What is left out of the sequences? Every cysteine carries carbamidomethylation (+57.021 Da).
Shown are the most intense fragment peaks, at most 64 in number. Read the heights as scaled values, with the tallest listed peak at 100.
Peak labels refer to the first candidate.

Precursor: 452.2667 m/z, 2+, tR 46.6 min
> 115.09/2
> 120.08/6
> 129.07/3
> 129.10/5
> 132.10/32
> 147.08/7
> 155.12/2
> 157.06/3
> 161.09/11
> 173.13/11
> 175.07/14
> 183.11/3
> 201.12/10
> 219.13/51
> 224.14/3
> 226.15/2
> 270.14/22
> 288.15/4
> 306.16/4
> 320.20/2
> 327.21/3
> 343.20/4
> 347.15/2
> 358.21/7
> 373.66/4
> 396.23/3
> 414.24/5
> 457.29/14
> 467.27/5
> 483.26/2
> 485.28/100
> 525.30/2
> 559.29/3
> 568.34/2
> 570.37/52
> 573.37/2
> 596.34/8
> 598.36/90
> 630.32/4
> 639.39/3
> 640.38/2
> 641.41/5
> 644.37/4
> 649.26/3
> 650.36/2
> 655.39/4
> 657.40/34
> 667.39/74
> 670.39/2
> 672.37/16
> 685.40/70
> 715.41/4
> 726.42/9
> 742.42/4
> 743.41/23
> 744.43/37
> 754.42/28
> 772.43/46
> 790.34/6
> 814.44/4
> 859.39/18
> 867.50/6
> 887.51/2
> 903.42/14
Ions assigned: 485.28: b5 | 598.36: b6 | 667.39: b7-H2O | 685.40: b7 | 570.37: a6 | 219.13: y2 | 772.43: b8 | 744.43: a8 | 657.40: a7 | 132.10: y1 | 754.42: b8-H2O | 457.29: a5 | 175.07: SS internal | 201.12: y2-H2O | 147.08: SS-CO internal | 414.24: b4 | 467.27: b5-H2O | 288.15: y3-H2O | 306.16: y3 | 343.20: b7++ | 327.21: b3 | 157.06: SS-H2O internal | 396.23: b4-H2O
Candidate: RAVSALSSL 0.98
Molecular formula: C38H70N12O13 | Monoisotopic mass: 902.5185 Da | Intensity explained: 74% | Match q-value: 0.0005 | Protein: Putative solute carrier family 22 member 31 (SLC22A31, A6NKX4) | Residues the ladder does not order: R1-V3

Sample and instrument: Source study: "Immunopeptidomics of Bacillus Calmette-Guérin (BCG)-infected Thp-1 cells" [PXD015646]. Sample details: organism: Homo sapiens infected with Mycobacterium bovis BCG; strain: THP-1; material: macrophage-like cells (PMA-differentiated); treatment: infection with BCG-GFP; extract: HLA class I-bound peptides (W6/32 immunoprecipitation); fraction: pooled odd HPLC fractions. No protease was used to prepare these peptides. Run on Orbitrap Fusion Lumos.